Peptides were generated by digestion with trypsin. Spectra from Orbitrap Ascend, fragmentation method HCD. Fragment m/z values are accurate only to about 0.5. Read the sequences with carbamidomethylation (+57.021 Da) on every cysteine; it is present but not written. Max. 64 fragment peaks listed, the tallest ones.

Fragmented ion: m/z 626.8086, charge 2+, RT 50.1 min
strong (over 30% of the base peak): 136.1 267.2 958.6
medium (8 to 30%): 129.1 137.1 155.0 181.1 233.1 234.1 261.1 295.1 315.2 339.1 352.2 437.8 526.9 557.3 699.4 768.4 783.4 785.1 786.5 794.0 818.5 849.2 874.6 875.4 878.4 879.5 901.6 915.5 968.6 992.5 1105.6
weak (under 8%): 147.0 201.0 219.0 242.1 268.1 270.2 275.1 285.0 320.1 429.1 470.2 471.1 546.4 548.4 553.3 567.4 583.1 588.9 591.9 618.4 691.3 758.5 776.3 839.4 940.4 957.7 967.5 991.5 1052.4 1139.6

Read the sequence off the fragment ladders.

The precursor has m/z 626.8086 and charge 2+, which gives a neutral mass of 1251.603 Da.

From a start of water plus a proton (19.018), the y ions read from the C-terminal end:
y? 155.0: +136.0 = a gap of unknown composition
y? 339.1: +184.1 = tentatively A + L/I, or P + S, order unknown
y? 470.2: +131.1 = M
y? 557.3: +87.1 = S
y? 699.4: +142.1 = a gap consistent with A + A
y? 786.5: +87.1 = S
y? 901.6: +115.1 = D
y? 958.6: +57.0 = G
y? 1105.6: +147.0 = F
Subtract the last y ion from the whole peptide (MH+): 147.0 = F

b ladder (N-terminus first), start = proton (1.007):
b2 295.1: +294.1 = tentatively F + F, or F + M(+15.99), or M + Y, or M(+15.99) + M(+15.99), order unknown
b3 352.2: +57.1 = G
b? 783.4: +431.2 = a gap of unknown composition

Reading, N- to C-terminus: FFGDS[gap 142.1]SM[gap 184.1][gap 136.0] (unresolved stretches are given as masses).

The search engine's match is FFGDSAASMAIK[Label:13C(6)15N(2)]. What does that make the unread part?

142.1: AA, 142.074 by calculation
184.1: AI, 184.121 by calculation
136.0: K[Label:13C(6)15N(2)], 136.109 by calculation
The peptide's calculated mass is 1251.605 Da.

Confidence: high
Annotated peaks: 155.0 = y1, 267.2 = a2, 295.1 = b2, 339.1 = y3, 352.2 = b3, 470.2 = y4, 553.3 = y11++, 557.3 = y5, 699.4 = y7, 768.4 = y8-H2O, 783.4 = b8, 786.5 = y8, 901.6 = y9, 940.4 = y10-H2O, 958.6 = y10, 967.5 = b10-H2O, 1105.6 = y11